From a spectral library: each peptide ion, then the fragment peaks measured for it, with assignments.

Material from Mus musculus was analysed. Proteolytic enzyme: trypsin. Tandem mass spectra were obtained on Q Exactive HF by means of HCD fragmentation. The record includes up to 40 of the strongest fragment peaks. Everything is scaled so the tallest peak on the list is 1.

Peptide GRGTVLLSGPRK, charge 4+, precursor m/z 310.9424
129.102 0.332 y1-18
130.087 0.244 y1-17
147.113 0.389 y1
163.601 0.120
172.607 0.107
173.130 0.156
197.105 0.110 b2-17
199.181 0.371
199.630 0.145
208.132 0.116
213.136 0.177
221.086 0.095
222.140 0.382
225.044 0.114
229.149 0.135 y4^2
239.094 0.363
255.110 0.147
258.144 0.237 int(GTV)
272.136 0.184
272.664 0.348 y5^2
276.157 0.135
291.691 0.117
305.173 0.207
305.512 0.114
305.687 0.166
329.207 0.305 y6^2
333.178 0.100
344.202 0.171 a4
372.199 0.353 b4
385.749 0.095 y7^2
389.242 0.104
400.269 0.099 y3
415.751 0.320
416.222 0.180
442.244 0.109
443.274 0.248 a5
457.290 0.296 y4
471.267 0.356 b5
544.321 1.000 y5
657.403 0.164 y6
Probability correct: 99%

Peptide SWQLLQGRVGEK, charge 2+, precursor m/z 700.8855
101.071 0.690 imm. Q
102.055 0.201 imm. E
110.072 0.509
120.081 0.387
129.102 0.586 y1-18
130.087 0.340 y1-17
136.076 0.656
147.113 0.606 y1
173.092 0.166
181.096 0.202
246.124 0.562 a2
274.119 0.591 b2
292.130 0.302
333.176 0.138 y3
402.178 0.569 b3
434.238 0.170
457.285 0.185
515.261 0.253 b4
555.321 0.154 y10-18^2
555.819 0.279 y10-17^2
564.330 0.363 y10^2
618.283 0.154
645.369 0.481 y6
669.351 0.144
683.327 0.152
689.318 0.163
692.358 0.187
695.855 0.193
756.387 0.200
770.411 0.164
773.427 0.686 y7
812.404 0.146
812.742 0.184
875.433 0.217
886.511 1.000 y8
896.384 0.309
999.599 0.904 y9
1011.406 0.154
1127.651 0.483 y10
1128.641 0.149
Probability correct: 99%

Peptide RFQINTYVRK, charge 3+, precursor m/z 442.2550
101.071 0.173 imm. Q
110.072 0.644
120.081 0.393 imm. F
129.102 0.533 y1-18
130.087 0.343 y1-17
136.076 0.611 imm. Y
147.113 0.568 y1
157.134 1.000
161.092 0.509
185.129 0.205
207.112 0.202
216.622 0.174 b3^2
269.139 0.154
272.124 0.157
290.135 0.196
297.135 0.174
304.176 0.143 b2
340.126 0.139
401.711 0.167
402.282 0.348 y3
432.236 0.957 b3
436.583 0.175 p-17^3
457.245 0.189 int(QINT)
470.239 0.435
517.327 0.236 a4
545.323 0.259 b4
562.251 0.222
565.347 0.386 y4
566.273 0.238
571.268 0.657
576.249 0.152
586.320 0.226
627.810 0.159
659.366 0.206 b5
665.352 0.181
666.397 0.346 y5
763.413 0.162 y6-17
780.437 0.228 y6
785.462 0.276
802.414 0.294
Probability correct: 99%